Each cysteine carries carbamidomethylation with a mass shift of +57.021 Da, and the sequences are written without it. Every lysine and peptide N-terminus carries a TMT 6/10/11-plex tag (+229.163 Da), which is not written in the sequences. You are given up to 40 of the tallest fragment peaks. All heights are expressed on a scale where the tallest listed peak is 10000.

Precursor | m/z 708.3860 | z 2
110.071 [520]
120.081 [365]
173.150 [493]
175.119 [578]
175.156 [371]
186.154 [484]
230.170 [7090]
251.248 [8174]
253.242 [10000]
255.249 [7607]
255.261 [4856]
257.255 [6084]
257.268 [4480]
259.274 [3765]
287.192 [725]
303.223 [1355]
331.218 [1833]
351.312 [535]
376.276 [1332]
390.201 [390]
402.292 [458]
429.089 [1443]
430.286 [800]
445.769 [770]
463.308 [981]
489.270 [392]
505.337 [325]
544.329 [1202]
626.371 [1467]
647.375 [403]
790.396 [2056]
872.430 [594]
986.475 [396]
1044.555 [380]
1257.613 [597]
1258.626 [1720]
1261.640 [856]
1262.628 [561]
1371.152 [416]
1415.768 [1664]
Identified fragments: 376.28 y1, 463.31 y2, 626.37 y3, 872.43 y5, 986.48 y6, 331.22 b1, 430.29 b2, 544.33 b3, 790.40 b5, 303.22 a1, 402.29 a2, 1415.77 precursor, 230.17 cleaved tag
Rank 1: TVNMDYSK (prob. 0.99)
Formula: C56[13C]8H104N12[15N]2O19S
Calculated mass: 1414.7532 Da
Precursor mass error: +3.0 ppm
Intensity explained: 27%
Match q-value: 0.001
Protein's organism: Cyprinodon variegatus
Observed mass: 1414.757 Da
Cleavage: one end was not made by the enzyme

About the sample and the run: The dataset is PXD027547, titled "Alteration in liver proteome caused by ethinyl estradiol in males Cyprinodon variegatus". Source organism: Cyprinodon variegatus. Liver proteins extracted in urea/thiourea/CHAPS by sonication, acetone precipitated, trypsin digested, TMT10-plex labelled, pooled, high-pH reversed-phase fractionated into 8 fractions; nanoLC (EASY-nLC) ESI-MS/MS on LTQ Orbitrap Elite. The sample: run type: fraction series; material: liver; sex: male; TMT mix: 5 ethinyl estradiol 100 ng/L pools and 5 solvent control (DMSO) pools; time: 7 days exposure. The protease used was trypsin. Mass spectrometer used: LTQ Orbitrap Elite.